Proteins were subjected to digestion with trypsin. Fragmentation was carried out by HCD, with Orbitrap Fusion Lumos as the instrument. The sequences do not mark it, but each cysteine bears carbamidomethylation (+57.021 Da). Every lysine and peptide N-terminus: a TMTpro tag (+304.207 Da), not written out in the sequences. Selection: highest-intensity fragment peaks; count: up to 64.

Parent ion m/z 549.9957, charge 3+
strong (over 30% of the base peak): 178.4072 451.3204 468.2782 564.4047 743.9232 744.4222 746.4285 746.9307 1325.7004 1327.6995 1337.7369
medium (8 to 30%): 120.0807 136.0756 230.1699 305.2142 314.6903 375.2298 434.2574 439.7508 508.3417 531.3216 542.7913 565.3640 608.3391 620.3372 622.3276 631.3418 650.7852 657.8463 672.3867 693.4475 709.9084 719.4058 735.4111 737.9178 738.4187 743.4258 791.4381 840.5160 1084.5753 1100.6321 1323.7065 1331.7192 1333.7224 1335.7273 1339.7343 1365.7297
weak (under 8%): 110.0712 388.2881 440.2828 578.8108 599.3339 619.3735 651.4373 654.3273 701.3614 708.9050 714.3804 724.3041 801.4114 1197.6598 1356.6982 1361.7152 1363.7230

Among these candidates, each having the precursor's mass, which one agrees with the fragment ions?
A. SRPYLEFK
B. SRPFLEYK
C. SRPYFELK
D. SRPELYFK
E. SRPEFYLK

(C)
Matching the b and y ions to the spectrum gives 5 for A, 5 for B, 9 for C, 4 for D and 7 for E.

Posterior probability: 0.99
Annotated peaks: 120.0807 is immonium F, 136.0756 is immonium Y, 305.2142 is cleaved tag, 314.6903 is b3-NH3++, 451.3204 is y1+, 531.3216 is b2-NH3+, 542.7913 is b6++, 564.4047 is y2+, 599.3339 is b7++, 693.4475 is y3+, 791.4381 is b4-NH3+, 840.5160 is y4+, 1084.5753 is b6+, 1100.6321 is y6+, 1197.6598 is b7+